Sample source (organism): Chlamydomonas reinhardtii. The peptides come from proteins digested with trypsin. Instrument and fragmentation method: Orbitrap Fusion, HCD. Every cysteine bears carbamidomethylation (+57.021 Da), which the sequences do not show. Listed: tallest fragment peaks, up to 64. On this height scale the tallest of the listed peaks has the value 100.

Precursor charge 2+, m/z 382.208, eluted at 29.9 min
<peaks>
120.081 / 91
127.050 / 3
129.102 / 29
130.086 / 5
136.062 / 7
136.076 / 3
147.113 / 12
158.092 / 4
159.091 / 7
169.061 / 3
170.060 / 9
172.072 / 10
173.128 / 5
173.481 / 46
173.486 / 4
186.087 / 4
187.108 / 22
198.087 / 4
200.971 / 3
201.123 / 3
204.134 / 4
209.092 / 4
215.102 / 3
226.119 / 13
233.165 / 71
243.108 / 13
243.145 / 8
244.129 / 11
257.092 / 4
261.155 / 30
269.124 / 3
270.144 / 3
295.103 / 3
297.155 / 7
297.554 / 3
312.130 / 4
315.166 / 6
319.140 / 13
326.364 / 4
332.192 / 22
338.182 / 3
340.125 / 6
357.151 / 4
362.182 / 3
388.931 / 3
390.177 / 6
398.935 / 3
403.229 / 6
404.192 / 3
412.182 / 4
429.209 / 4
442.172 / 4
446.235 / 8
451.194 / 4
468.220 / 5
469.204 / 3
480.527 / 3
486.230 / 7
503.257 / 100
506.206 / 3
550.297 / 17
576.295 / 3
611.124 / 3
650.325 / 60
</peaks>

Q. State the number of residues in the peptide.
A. 7 residues.

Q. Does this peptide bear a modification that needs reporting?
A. No modification to report.

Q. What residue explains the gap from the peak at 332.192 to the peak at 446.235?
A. The difference is 114.043, which corresponds to asparagine (N), residue mass 114.043.

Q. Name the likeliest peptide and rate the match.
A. LFGNANK - 99%

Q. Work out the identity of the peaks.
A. 120.081 [immonium F], 129.102 [y_1-H2O], 130.086 [y_1-NH3], 147.113 [y_1], 158.092 [int NA-CO], 172.072 [int GN], 186.087 [int NA], 233.165 [a_2], 243.108 [int GNA], 243.145 [y_2-H2O], 244.129 [y_2-NH3], 315.166 [y_3-NH3], 319.140 [int FGN], 332.192 [y_3], 357.151 [int GNAN], 390.177 [int FGNA], 429.209 [y_4-NH3], 446.235 [y_4], 486.230 [b_5-NH3], 503.257 [b_5], 650.325 [y_6]

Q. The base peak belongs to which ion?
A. m/z 503.257 represents b_5, namely the first 5 residues (LFGNA), charge 1+.